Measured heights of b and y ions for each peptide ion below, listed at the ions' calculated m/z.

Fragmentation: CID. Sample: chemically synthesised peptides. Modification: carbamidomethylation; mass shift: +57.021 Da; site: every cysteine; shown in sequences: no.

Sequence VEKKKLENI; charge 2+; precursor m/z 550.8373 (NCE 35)
  MZ=229.118 I=0.11 assignment=b(2)
  MZ=243.158 I=0.01 assignment=b(4) 2+
  MZ=246.145 I=0.07 assignment=y(2)
  MZ=307.205 I=0.01 assignment=b(5) 2+
  MZ=357.213 I=0.06 assignment=b(3)
  MZ=363.747 I=0.01 assignment=b(6) 2+
  MZ=372.734 I=0.01 assignment=y(6) 2+
  MZ=375.187 I=0.02 assignment=y(3)
  MZ=428.269 I=0.29 assignment=b(7) 2+
  MZ=436.782 I=1.00 assignment=y(7) 2+
  MZ=485.290 I=0.51 assignment=b(8) 2+
  MZ=485.308 I=0.51 assignment=b(4)
  MZ=488.271 I=0.03 assignment=y(4)
  MZ=501.303 I=0.10 assignment=y(8) 2+
  MZ=613.403 I=0.06 assignment=b(5)
  MZ=616.366 I=0.17 assignment=y(5)
  MZ=726.487 I=0.07 assignment=b(6)
  MZ=744.461 I=0.32 assignment=y(6)
  MZ=855.530 I=0.19 assignment=b(7)
  MZ=872.556 I=0.23 assignment=y(7)
  MZ=969.573 I=0.01 assignment=b(8)
  MZ=1001.599 I=0.01 assignment=y(8)

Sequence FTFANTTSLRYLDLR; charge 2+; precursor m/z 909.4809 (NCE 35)
  MZ=288.203 I=0.33 assignment=y(2)
  MZ=396.192 I=0.01 assignment=b(3)
  MZ=403.230 I=0.01 assignment=y(3)
  MZ=467.229 I=0.01 assignment=b(4)
  MZ=516.314 I=0.01 assignment=y(4)
  MZ=518.301 I=0.01 assignment=y(8) 2+
  MZ=570.296 I=0.01 assignment=b(10) 2+
  MZ=581.272 I=0.01 assignment=b(5)
  MZ=619.349 I=0.01 assignment=y(10) 2+
  MZ=676.370 I=0.01 assignment=y(11) 2+
  MZ=679.377 I=0.02 assignment=y(5)
  MZ=682.320 I=0.01 assignment=b(6)
  MZ=708.370 I=0.01 assignment=b(12) 2+
  MZ=711.889 I=0.01 assignment=y(12) 2+
  MZ=765.883 I=0.01 assignment=b(13) 2+
  MZ=783.367 I=0.01 assignment=b(7)
  MZ=785.423 I=0.01 assignment=y(13) 2+
  MZ=822.425 I=0.01 assignment=b(14) 2+
  MZ=835.478 I=0.01 assignment=y(6)
  MZ=870.399 I=0.02 assignment=b(8)
  MZ=948.562 I=0.01 assignment=y(7)
  MZ=1035.595 I=0.01 assignment=y(8)
  MZ=1136.642 I=0.01 assignment=y(9)
  MZ=1139.584 I=0.02 assignment=b(10)
  MZ=1237.690 I=0.01 assignment=y(10)
  MZ=1302.648 I=0.01 assignment=b(11)
  MZ=1351.733 I=0.01 assignment=y(11)
  MZ=1415.732 I=0.02 assignment=b(12)
  MZ=1422.770 I=0.01 assignment=y(12)
  MZ=1530.759 I=1.00 assignment=b(13)
  MZ=1569.838 I=0.01 assignment=y(13)
  MZ=1643.843 I=0.03 assignment=b(14)
  MZ=1670.886 I=0.01 assignment=y(14)

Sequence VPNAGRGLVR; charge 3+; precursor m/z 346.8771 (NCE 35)
  MZ=137.597 I=0.01 assignment=y(2) 2+
  MZ=194.139 I=0.01 assignment=y(3) 2+
  MZ=197.128 I=0.07 assignment=b(2)
  MZ=222.650 I=0.01 assignment=y(4) 2+
  MZ=274.187 I=0.01 assignment=y(2)
  MZ=300.701 I=0.01 assignment=y(5) 2+
  MZ=311.171 I=0.01 assignment=b(3)
  MZ=329.211 I=0.06 assignment=y(6) 2+
  MZ=364.730 I=0.11 assignment=y(7) 2+
  MZ=382.208 I=0.01 assignment=b(4)
  MZ=383.222 I=0.01 assignment=b(8) 2+
  MZ=387.271 I=0.01 assignment=y(3)
  MZ=421.751 I=1.00 assignment=y(8) 2+
  MZ=432.756 I=0.01 assignment=b(9) 2+
  MZ=444.293 I=0.01 assignment=y(4)
  MZ=470.278 I=0.58 assignment=y(9) 2+
  MZ=595.331 I=0.01 assignment=b(6)
  MZ=600.394 I=0.01 assignment=y(5)
  MZ=657.415 I=0.01 assignment=y(6)
  MZ=765.437 I=0.01 assignment=b(8)

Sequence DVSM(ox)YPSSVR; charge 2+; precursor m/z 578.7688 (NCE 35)
  MZ=175.119 I=0.01 assignment=y(1)
  MZ=215.103 I=0.05 assignment=b(2)
  MZ=273.156 I=0.01 assignment=y(5) 2+
  MZ=274.187 I=0.02 assignment=y(2)
  MZ=302.135 I=0.03 assignment=b(3)
  MZ=354.687 I=0.01 assignment=y(6) 2+
  MZ=361.219 I=0.03 assignment=y(3)
  MZ=428.205 I=0.03 assignment=y(7) 2+
  MZ=448.251 I=0.04 assignment=y(4)
  MZ=449.170 I=0.07 assignment=b(4)
  MZ=471.721 I=1.00 assignment=y(8) 2+
  MZ=521.255 I=0.02 assignment=y(9) 2+
  MZ=545.304 I=0.53 assignment=y(5)
  MZ=612.233 I=0.26 assignment=b(5)
  MZ=708.367 I=0.37 assignment=y(6)
  MZ=709.286 I=0.11 assignment=b(6)
  MZ=796.318 I=0.01 assignment=b(7)
  MZ=855.403 I=0.08 assignment=y(7)
  MZ=883.350 I=0.02 assignment=b(8)
  MZ=942.435 I=0.28 assignment=y(8)
  MZ=982.419 I=0.04 assignment=b(9)

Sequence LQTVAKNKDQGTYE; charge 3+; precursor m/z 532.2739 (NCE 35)
  MZ=148.060 I=0.01 assignment=y(1)
  MZ=242.150 I=0.15 assignment=b(2)
  MZ=311.124 I=0.07 assignment=y(2)
  MZ=321.203 I=0.01 assignment=b(6) 2+
  MZ=343.198 I=0.03 assignment=b(3)
  MZ=412.171 I=0.01 assignment=y(3)
  MZ=420.690 I=0.01 assignment=y(7) 2+
  MZ=442.266 I=0.01 assignment=b(4)
  MZ=442.272 I=0.01 assignment=b(8) 2+
  MZ=469.193 I=0.01 assignment=y(4)
  MZ=477.712 I=0.06 assignment=y(8) 2+
  MZ=499.785 I=0.04 assignment=b(9) 2+
  MZ=513.303 I=0.01 assignment=b(5)
  MZ=541.759 I=0.01 assignment=y(9) 2+
  MZ=563.814 I=0.01 assignment=b(10) 2+
  MZ=577.278 I=0.06 assignment=y(10) 2+
  MZ=592.325 I=0.01 assignment=b(11) 2+
  MZ=597.251 I=0.03 assignment=y(5)
  MZ=626.812 I=0.15 assignment=y(11) 2+
  MZ=641.398 I=0.01 assignment=b(6)
  MZ=642.849 I=0.11 assignment=b(12) 2+
  MZ=677.336 I=1.00 assignment=y(12) 2+
  MZ=712.278 I=0.01 assignment=y(6)
  MZ=724.381 I=0.36 assignment=b(13) 2+
  MZ=741.365 I=0.10 assignment=y(13) 2+
  MZ=755.441 I=0.01 assignment=b(7)
  MZ=840.373 I=0.01 assignment=y(7)
  MZ=883.536 I=0.01 assignment=b(8)
  MZ=954.416 I=0.01 assignment=y(8)
  MZ=998.563 I=0.01 assignment=b(9)
  MZ=1082.511 I=0.01 assignment=y(9)
  MZ=1126.621 I=0.01 assignment=b(10)
  MZ=1153.548 I=0.01 assignment=y(10)
  MZ=1284.691 I=0.01 assignment=b(12)

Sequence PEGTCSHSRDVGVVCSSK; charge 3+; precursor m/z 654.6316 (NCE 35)
  MZ=227.103 I=0.07 assignment=b(2)
  MZ=234.145 I=0.01 assignment=y(2)
  MZ=241.107 I=0.01 assignment=y(4) 2+
  MZ=284.124 I=0.02 assignment=b(3)
  MZ=321.177 I=0.01 assignment=y(3)
  MZ=340.176 I=0.01 assignment=y(6) 2+
  MZ=385.150 I=0.02 assignment=b(7) 2+
  MZ=385.172 I=0.02 assignment=b(4)
  MZ=418.221 I=0.01 assignment=y(8) 2+
  MZ=475.734 I=0.02 assignment=y(9) 2+
  MZ=481.208 I=0.07 assignment=y(4)
  MZ=506.717 I=0.03 assignment=b(9) 2+
  MZ=545.202 I=0.05 assignment=b(5)
  MZ=553.785 I=0.13 assignment=y(10) 2+
  MZ=564.230 I=0.15 assignment=b(10) 2+
  MZ=580.276 I=0.08 assignment=y(5)
  MZ=597.301 I=0.11 assignment=y(11) 2+
  MZ=613.765 I=0.11 assignment=b(11) 2+
  MZ=632.234 I=0.04 assignment=b(6)
  MZ=665.830 I=0.05 assignment=y(12) 2+
  MZ=679.344 I=0.02 assignment=y(6)
  MZ=691.810 I=0.07 assignment=b(13) 2+
  MZ=709.346 I=0.07 assignment=y(13) 2+
  MZ=736.366 I=0.11 assignment=y(7)
  MZ=741.344 I=0.06 assignment=b(14) 2+
  MZ=769.293 I=0.03 assignment=b(7)
  MZ=789.362 I=0.14 assignment=y(14) 2+
  MZ=821.359 I=0.04 assignment=b(15) 2+
  MZ=835.434 I=0.07 assignment=y(8)
  MZ=839.885 I=0.04 assignment=y(15) 2+
  MZ=856.325 I=0.04 assignment=b(8)
  MZ=864.875 I=0.04 assignment=b(16) 2+
  MZ=868.396 I=1.00 assignment=y(16) 2+
  MZ=908.391 I=0.03 assignment=b(17) 2+
  MZ=932.917 I=0.32 assignment=y(17) 2+
  MZ=950.461 I=0.03 assignment=y(9)
  MZ=1012.427 I=0.01 assignment=b(9)
  MZ=1106.562 I=0.01 assignment=y(10)
  MZ=1127.453 I=0.01 assignment=b(10)
  MZ=1193.594 I=0.01 assignment=y(11)
  MZ=1226.522 I=0.01 assignment=b(11)
  MZ=1382.612 I=0.01 assignment=b(13)
  MZ=1417.685 I=0.01 assignment=y(13)
  MZ=1481.680 I=0.01 assignment=b(14)

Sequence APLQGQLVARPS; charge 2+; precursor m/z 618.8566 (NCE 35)
  MZ=203.103 I=0.10 assignment=y(2)
  MZ=282.181 I=0.05 assignment=b(3)
  MZ=359.204 I=0.22 assignment=y(3)
  MZ=410.240 I=0.14 assignment=b(4)
  MZ=414.240 I=0.16 assignment=y(8) 2+
  MZ=430.241 I=0.55 assignment=y(4)
  MZ=467.261 I=0.04 assignment=b(5)
  MZ=478.270 I=0.04 assignment=y(9) 2+
  MZ=517.809 I=1.00 assignment=b(10) 2+
  MZ=529.309 I=0.39 assignment=y(5)
  MZ=534.812 I=0.11 assignment=y(10) 2+
  MZ=566.335 I=0.12 assignment=b(11) 2+
  MZ=583.338 I=0.50 assignment=y(11) 2+
  MZ=595.320 I=0.09 assignment=b(6)
  MZ=642.393 I=0.29 assignment=y(6)
  MZ=708.404 I=0.13 assignment=b(7)
  MZ=770.452 I=0.13 assignment=y(7)
  MZ=807.472 I=0.24 assignment=b(8)
  MZ=827.473 I=0.86 assignment=y(8)
  MZ=878.509 I=0.15 assignment=b(9)
  MZ=955.532 I=0.34 assignment=y(9)
  MZ=1034.611 I=0.42 assignment=b(10)
  MZ=1068.616 I=0.14 assignment=y(10)
  MZ=1131.663 I=0.01 assignment=b(11)
  MZ=1165.669 I=0.01 assignment=y(11)